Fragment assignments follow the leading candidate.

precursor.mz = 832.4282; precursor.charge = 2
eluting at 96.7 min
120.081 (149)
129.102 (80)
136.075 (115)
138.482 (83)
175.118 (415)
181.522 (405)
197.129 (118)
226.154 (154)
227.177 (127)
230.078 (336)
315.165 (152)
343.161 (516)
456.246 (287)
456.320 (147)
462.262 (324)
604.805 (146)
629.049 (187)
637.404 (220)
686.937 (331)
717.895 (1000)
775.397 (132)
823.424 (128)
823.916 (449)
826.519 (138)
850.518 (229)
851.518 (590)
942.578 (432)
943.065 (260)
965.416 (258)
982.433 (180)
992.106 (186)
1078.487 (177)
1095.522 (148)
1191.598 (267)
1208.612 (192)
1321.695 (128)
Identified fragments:
- y(11)++, 717.90
- b(3), 343.16
- prec-NH3++, 823.92
- y(1), 175.12
- b(2), 230.08
- y(3), 462.26
- b(4), 456.25
- y(9)-NH3, 1191.60
- y(7)-NH3, 965.42
- y(9), 1208.61
- y(7), 982.43
- y(8)-NH3, 1078.49
- a(3), 315.17
- imm(F), 120.08
- y(8), 1095.52
- y(9)++, 604.81
- y(12)++, 775.40
- prec-H2O++, 823.42
- y(10), 1321.70
- internal LL, 227.18
Match: NDLLLLFEEDMRR
Conf.: high
PTMs: none
Theoretical neutral mass: 1662.8399 Da
Error: +1.1 ppm
Intensity explained: 60%
Bond coverage: 8 of 12
Source protein: Guanylate-binding protein, N-terminal domain-containing protein (TGME49_304990, A0A125YQM6)
Observed mass: 1662.842 Da
Order not shown by the fragments: F7-D10, M11-R12

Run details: Sampled organism(s): Toxoplasma gondii ME49. Recorded for this sample: strain: ME49; extract: in-gel tryptic digest. Digestion: trypsin. Data were collected on Orbitrap Eclipse.